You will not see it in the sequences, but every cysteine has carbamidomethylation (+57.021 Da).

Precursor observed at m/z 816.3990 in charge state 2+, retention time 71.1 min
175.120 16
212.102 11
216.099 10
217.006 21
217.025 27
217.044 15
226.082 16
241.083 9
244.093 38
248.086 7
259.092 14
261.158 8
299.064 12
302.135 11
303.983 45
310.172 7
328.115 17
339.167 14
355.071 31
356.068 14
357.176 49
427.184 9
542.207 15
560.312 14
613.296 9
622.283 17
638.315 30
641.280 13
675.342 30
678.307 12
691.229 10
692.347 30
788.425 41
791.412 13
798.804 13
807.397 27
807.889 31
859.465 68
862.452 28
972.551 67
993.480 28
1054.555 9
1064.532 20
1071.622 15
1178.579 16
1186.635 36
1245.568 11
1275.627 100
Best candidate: QDLPNAMAVSELTDK [0.99]
Elemental formula: C68H114N18O26S
Precursor error: -2.3 ppm
Explained intensity: 43%
Bonds covered: 8 of 14
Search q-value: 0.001
Observed mass: 1630.783 Da
Order not shown by the fragments: Q1-D2, S10-K15
Fragment assignments: 212.102: internal PN | 216.099: a2+ | 226.082: b2-H2O+ | 244.093: b2+ | 339.167: b3-H2O+ | 357.176: b3+ | 622.283: b6-NH3+ | 638.315: y12++ | 692.347: y6+ | 791.412: y7+ | 807.397: precursor-H2O++ | 807.889: precursor-NH3++ | 862.452: y8+ | 993.480: y9+ | 1064.532: y10+ | 1178.579: y11+ | 1275.627: y12+
Likely interfering peptide: EESVDVLAIDNTAVR (2+), giving 175.120: y1+ | 259.092: b2+ | 560.312: y5+ | 675.342: y6+ | 788.425: y7+ | 859.465: y8+ | 972.551: y9+ | 1071.622: y10+ | 1186.635: y11+

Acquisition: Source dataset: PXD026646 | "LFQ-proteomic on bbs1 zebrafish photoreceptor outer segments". Taxon: Danio rerio. Recorded for this sample: material: photoreceptor outer segments (retina); genotype: wild type sibling; time: adult, 5 months; extract: sucrose gradient enriched outer segments. Peptides were produced with trypsin as the protease. Fragmentation by HCD; spectra measured on Q Exactive HF.